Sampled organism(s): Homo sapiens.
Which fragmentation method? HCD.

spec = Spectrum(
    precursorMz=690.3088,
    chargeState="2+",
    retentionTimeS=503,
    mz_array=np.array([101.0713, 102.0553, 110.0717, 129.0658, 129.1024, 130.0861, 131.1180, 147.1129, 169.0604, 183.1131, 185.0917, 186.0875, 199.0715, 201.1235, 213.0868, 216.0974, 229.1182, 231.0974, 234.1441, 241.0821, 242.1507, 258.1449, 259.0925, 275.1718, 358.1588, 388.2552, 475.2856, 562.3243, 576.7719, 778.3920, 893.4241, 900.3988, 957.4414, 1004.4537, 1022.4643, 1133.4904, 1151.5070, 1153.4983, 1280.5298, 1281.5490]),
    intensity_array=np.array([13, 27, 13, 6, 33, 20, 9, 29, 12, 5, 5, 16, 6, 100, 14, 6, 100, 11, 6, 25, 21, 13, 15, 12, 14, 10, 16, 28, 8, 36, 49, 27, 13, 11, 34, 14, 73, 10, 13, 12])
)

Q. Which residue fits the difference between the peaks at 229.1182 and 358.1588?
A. Measured gap 129.0406 versus residue mass 129.0426: a match to glutamate (E).

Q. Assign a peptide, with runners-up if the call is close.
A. VEEEDSESSLQK
Est. probability: 0.90
Close rivals: none found

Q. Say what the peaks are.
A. 101.0713 immonium Q, 102.0553 immonium E, 129.1024 y1-18, 130.0861 y1-17, 147.1129 y1, 201.1235 a2, 229.1182 b2, 231.0974 int(EE-28), 241.0821 int(EE-18), 242.1507 int(LQ), 258.1449 y2-17, 259.0925 int(EE), 275.1718 y2, 358.1588 b3, 388.2552 y3, 475.2856 y4, 562.3243 y5, 778.3920 y7, 893.4241 y8, 1004.4537 y9-18, 1022.4643 y9, 1133.4904 y10-18, 1151.5070 y10

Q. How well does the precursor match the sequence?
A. Calculated m/z 690.3123 implies an error of -5.0 ppm.

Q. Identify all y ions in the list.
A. y1, y2, y3, y4, y5, y7, y8, y9 and y10.

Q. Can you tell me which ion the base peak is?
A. m/z 201.1235 is identified as a2, representing the first 2 residues (VE), charge 1+, minus CO.

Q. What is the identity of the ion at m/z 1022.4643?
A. At m/z 1022.4643 the ion is y9, which denotes the last 9 residues (EDSESSLQK), charge 1+.